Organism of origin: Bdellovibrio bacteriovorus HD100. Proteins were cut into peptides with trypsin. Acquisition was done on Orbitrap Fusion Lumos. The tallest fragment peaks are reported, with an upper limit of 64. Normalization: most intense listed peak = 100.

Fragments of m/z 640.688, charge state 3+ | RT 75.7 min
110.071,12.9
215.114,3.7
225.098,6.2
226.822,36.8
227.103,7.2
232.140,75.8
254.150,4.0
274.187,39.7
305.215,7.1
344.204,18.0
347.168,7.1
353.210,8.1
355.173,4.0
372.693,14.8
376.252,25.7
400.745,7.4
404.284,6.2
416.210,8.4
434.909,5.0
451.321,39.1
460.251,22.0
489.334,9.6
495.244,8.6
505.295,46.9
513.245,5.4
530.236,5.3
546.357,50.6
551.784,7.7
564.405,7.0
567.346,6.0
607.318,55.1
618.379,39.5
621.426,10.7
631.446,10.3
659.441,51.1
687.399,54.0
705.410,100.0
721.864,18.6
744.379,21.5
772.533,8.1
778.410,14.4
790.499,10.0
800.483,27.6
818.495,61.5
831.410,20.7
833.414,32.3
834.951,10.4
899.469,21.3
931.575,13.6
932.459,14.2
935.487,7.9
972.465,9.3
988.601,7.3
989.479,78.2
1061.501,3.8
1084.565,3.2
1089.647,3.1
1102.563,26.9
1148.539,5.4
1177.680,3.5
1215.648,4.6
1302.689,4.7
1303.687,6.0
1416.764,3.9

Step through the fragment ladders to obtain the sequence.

The precursor's neutral mass is 1919.042 Da, given m/z 640.688 and charge 3+.

Stepping through the y ions from the C-terminus, beginning from water plus a proton (19.018):
y2 232.140: +213.122 = a gap that could be G + R, or N + V
y3 347.168: +115.028 = D
y4 460.251: +113.083 = L/I
y5 607.318: +147.067 = F
y6 744.379: +137.061 = H
y7 831.410: +87.031 = S
y8 932.459: +101.049 = T
y9 989.479: +57.020 = G
y10 1102.563: +113.084 = L/I
y11 1215.648: +113.085 = L/I
y12 1302.689: +87.041 = S
Spacing between the final y ion and MH+: 617.36 = a stretch of undetermined residues

b series read N-terminus first; origin at a proton (1.007):
b1 376.252: +375.245 = A with the terminal +304.21
b2 505.295: +129.043 = E
b3 618.379: +113.084 = L/I
b4 705.410: +87.031 = S
b5 818.495: +113.085 = L/I
b6 931.575: +113.080 = L/I
b7 988.601: +57.026 = G
b8 1089.647: +101.046 = T

Partial sequence: [TMTpro]-AELSLLGTSHFLD{213.122}. Any L could be I.

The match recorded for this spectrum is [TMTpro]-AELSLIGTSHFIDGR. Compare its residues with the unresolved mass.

The gap of 213.122 is GR, calculated 213.123.
Total: 1919.044 Da calculated, 1919.042 Da from the precursor.

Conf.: high
Ions assigned: 705.410 [b_4] | 989.479 [y_9] | 232.140 [y_2] | 818.495 [b_5] | 607.318 [y_5] | 687.399 [b_4-H2O] | 505.295 [b_2] | 618.379 [b_3] | 800.483 [b_5-H2O] | 1102.563 [y_10] | 376.252 [b_1] | 460.251 [y_4] | 744.379 [y_6] | 831.410 [y_7] | 372.693 [y_6^2+] | 932.459 [y_8] | 931.575 [b_6] | 110.071 [imm(H)] | 790.499 [a_5] | 495.244 [y_9^2+] | 416.210 [y_7^2+] | 551.784 [y_10^2+] | 988.601 [b_7] | 347.168 [y_3] | 305.215 [cleaved tag] | 225.098 [int SH] | 1303.687 [y_12 M+1] | 513.245 [int HFID] | 1302.689 [y_12] | 1215.648 [y_11] | 215.114 [y_2-NH3] | 1089.647 [b_8]